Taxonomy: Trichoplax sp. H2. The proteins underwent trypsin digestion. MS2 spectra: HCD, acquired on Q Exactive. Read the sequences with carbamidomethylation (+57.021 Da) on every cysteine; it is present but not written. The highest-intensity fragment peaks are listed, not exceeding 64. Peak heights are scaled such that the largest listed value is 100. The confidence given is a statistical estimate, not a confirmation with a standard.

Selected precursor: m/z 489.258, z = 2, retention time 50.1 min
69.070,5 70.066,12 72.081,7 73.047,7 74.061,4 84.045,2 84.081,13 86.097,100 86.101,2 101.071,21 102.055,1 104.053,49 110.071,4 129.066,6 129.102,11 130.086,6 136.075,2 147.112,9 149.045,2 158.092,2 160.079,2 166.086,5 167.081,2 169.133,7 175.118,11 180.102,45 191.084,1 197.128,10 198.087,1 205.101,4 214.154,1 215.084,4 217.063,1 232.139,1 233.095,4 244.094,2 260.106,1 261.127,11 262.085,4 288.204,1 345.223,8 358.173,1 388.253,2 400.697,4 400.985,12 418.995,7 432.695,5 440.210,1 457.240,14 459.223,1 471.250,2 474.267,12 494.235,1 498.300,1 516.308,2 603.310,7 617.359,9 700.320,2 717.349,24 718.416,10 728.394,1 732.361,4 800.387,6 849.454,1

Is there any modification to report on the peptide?
No, there is none to report.

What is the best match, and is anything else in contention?
  GAMTTQQIK	firm, 99%

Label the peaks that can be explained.
86.097 -> immonium L/I; 104.053 -> immonium M; 101.071 -> a2; 84.081 -> immonium K-NH3; 129.102 -> y1-H2O; 718.416 -> y6; 147.112 -> y1; 617.359 -> y5; 129.066 -> b2; 130.086 -> y1-NH3; 233.095 -> internal MT; 215.084 -> internal MT-H2O; 205.101 -> internal MT-CO; 74.061 -> immonium T; 700.320 -> b7-H2O; 84.045 -> immonium Q-NH3; 516.308 -> y4; 388.253 -> y3; 849.454 -> y7; 260.106 -> b3; 358.173 -> internal TQQ; 498.300 -> y4-H2O

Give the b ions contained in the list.
b2 and b3.

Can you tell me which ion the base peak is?
The ion immonium L/I gives the peak at m/z 86.097; it corresponds to the immonium ion of leucine or isoleucine.

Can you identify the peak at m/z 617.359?
m/z 617.359 is assigned as y5, that is, the last 5 residues (TQQIK), charge 1+.

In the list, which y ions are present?
y1, y3, y4, y5, y6 and y7.